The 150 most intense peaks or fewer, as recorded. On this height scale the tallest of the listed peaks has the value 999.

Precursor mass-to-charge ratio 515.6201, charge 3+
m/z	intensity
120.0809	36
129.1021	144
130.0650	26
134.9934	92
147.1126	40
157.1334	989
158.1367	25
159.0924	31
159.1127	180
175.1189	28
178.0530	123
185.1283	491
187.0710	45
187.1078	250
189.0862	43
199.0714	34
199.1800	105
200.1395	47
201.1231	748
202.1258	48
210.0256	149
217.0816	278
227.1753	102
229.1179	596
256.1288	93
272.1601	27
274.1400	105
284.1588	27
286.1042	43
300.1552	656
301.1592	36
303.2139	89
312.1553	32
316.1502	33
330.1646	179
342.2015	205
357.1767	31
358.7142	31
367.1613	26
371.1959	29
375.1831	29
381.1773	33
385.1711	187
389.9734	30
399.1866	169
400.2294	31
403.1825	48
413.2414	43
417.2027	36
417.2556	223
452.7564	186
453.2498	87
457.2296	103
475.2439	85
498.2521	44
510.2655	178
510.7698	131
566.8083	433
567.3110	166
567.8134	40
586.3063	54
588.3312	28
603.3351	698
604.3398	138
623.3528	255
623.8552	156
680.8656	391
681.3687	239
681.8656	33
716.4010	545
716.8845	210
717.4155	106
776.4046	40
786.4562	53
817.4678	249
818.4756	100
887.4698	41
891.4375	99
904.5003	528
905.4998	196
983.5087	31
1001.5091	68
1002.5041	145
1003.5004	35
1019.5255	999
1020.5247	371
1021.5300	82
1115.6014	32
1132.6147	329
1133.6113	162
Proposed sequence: LADLLDSTLWNRK 0.99
Modified residues: none
Chemical formula: C69H113N19O21
Mass error: +1.7 ppm
Bonds covered: 11 of 12
Order not shown by the fragments: L1-A2
Interpreted peaks:
y1 +K: 147.11
y2 +R: 303.21
y3 +N: 417.26
y4 +W: 603.34
y5^2 +L: 358.71
y6 +T: 817.47
y7 +S: 904.50
y7^2: 452.76
y8 +D: 1019.53
y8^2: 510.27
y9 +L: 1132.61
y9^2: 566.81
y10^2 +L: 623.35
y11^2 +D: 680.87
b2 +LA: 185.13
b3 +D: 300.16
b4 +L: 413.24
y1-18: 129.10
y3-17: 400.23
y4-17: 586.31
y7-17: 887.47
y8-18: 1001.51
y8-17: 1002.50
a2: 157.13
a3: 272.16
internal AD: 187.07
internal ST: 189.09
internal LL-28: 199.18
internal DL-28: 201.12
internal LL: 227.18
internal DL: 229.12
internal LDS: 316.15
internal DLL: 342.20
internal WNR: 457.23
immonium W: 159.09
a2+i: 158.14
internal DL-28+i: 202.13
b3+i: 301.16
y8^2+i: 510.77
y9^2+i: 567.31
y9^2+2i: 567.81
y4+i: 604.34
y10^2+i: 623.86
y11^2+i: 681.37
y11^2+2i: 681.87
y6+i: 818.48
y7+i: 905.50
y8-17+i: 1003.50
y8+i: 1020.52
y8+2i: 1021.53
y9+i: 1133.61

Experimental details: The sample analysed here came from Arabidopsis thaliana. Flower buds lysed in Tris/NaCl/Triton buffer; anti-GFP (or anti-HA control) magnetic microbead IP on MACS columns; on-bead elution, trypsin digestion; nanoLC-MS/MS on EASY-nLC 1000 with Q Exactive Plus. Conditions of this sample: strain: Col-0; material: flower buds. Proteins were digested with trypsin.